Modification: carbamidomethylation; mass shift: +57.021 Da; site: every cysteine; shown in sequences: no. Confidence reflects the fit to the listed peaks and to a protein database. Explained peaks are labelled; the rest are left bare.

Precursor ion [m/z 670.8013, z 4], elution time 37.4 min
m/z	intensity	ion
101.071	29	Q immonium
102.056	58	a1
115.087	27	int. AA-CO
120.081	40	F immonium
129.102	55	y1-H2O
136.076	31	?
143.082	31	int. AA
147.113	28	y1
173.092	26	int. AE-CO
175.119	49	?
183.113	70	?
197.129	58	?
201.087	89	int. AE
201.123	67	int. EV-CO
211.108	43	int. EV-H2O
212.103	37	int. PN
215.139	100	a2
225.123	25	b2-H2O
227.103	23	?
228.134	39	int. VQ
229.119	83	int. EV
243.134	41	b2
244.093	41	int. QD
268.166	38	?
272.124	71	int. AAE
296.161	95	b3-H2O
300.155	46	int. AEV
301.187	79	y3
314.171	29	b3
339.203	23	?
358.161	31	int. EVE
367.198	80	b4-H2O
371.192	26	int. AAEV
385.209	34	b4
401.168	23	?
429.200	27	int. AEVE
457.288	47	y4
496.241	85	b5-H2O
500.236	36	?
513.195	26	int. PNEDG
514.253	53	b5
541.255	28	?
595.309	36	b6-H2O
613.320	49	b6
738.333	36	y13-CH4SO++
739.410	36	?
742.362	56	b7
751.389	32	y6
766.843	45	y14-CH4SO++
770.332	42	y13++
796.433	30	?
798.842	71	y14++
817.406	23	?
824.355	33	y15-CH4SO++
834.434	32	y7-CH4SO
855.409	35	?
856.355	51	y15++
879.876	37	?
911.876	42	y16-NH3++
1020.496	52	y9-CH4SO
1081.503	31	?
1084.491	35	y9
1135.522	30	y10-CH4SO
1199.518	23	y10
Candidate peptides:
1. ELAAEVEVQDGPNEDGEM(+15.99)FM(+15.99)RPGK (prob. 0.99)
Calculated mass: 2679.1792 Da
Mass error: -1.2 ppm
Matched intensity: 80%
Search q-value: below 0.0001
Organism: Homo sapiens
Residues whose order the peaks leave open: E1-L2, V8-Q9, P12-E14, G16-M18, F19-M20, P22-G23

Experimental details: Digestion was done with trypsin. Frag. method: HCD.